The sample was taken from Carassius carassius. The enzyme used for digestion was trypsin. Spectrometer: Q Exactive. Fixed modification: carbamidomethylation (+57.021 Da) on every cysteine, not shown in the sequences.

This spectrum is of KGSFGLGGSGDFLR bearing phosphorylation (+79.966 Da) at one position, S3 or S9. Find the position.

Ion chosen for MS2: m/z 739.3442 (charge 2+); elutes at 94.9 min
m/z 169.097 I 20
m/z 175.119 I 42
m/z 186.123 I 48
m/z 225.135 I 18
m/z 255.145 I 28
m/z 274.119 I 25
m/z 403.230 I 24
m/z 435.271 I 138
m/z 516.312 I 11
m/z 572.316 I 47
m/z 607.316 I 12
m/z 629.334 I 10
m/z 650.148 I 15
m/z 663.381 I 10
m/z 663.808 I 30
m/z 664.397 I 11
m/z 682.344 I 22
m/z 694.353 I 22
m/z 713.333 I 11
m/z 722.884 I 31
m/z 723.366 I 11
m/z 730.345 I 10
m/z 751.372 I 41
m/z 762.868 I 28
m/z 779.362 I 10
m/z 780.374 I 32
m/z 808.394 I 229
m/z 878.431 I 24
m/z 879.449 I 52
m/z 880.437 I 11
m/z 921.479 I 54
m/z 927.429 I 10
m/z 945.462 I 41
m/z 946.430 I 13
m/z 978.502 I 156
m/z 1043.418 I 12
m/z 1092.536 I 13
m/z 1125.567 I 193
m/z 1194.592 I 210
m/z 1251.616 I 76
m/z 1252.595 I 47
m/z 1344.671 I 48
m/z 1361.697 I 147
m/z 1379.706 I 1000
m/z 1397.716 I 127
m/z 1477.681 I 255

y(8) at 808.394, y(10) at 978.502 and y(11) at 1125.567 can be explained by S3 but not by S9. S3 is the modified position, so the peptide reads KGS[Phospho]FGLGGSGDFLR.

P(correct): 99%
Marked peaks: b(2)-NH3 = 169.097, y(1) = 175.119, b(2) = 186.123, b(3)-H3PO4 = 255.145, y(3) = 435.271, b(6)-H3PO4 = 572.316, y(5) = 607.316, b(7)-H3PO4 = 629.334, y(6) = 694.353, prec-H2O++ = 730.345, y(7) = 751.372, y(8) = 808.394, y(9) = 921.479, y(10) = 978.502, b(11) = 1043.418, y(11) = 1125.567, y(12)-H3PO4 = 1194.592, y(13)-H3PO4 = 1251.616, prec = 1477.681